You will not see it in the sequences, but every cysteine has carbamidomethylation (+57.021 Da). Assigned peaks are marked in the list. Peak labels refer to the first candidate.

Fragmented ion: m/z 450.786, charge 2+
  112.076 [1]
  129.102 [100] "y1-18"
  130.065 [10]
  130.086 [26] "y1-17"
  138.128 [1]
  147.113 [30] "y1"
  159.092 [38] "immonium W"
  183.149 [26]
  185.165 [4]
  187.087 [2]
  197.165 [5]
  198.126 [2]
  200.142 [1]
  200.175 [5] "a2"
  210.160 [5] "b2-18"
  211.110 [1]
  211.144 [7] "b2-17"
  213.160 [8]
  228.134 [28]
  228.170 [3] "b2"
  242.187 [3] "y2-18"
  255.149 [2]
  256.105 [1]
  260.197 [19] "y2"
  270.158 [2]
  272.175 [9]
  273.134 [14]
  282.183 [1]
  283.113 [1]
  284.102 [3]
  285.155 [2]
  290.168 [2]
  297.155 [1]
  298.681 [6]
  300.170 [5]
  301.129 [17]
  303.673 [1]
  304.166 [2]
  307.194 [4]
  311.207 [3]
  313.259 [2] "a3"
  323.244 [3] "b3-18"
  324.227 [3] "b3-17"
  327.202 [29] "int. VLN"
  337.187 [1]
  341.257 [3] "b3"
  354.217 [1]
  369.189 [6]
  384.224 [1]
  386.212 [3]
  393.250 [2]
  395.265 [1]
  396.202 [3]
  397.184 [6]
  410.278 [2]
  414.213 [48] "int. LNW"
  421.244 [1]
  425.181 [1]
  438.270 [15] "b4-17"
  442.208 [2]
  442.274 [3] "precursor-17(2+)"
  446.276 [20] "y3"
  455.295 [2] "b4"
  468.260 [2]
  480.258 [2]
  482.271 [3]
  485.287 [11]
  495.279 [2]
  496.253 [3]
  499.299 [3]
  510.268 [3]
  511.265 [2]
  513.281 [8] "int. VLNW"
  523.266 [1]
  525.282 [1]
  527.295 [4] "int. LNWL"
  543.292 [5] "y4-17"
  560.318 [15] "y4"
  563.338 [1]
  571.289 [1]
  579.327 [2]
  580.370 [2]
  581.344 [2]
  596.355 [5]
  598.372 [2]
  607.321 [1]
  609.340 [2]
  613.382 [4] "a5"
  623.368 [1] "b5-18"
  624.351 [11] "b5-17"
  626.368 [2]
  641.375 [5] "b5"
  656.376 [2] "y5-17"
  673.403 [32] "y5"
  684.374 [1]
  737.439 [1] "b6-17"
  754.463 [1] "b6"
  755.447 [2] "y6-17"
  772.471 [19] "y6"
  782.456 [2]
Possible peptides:
1. KVLNWLK | 0.99
Molecular formula: C44H73N11O9
Calculated mass: 899.5593 Da
Bond coverage: 6 of 6
Neutral mass: 899.557 Da
Residues whose order the peaks leave open: none

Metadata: The sample: run type: standard. Fragmented by HCD. Origin: chemical peptide synthesis.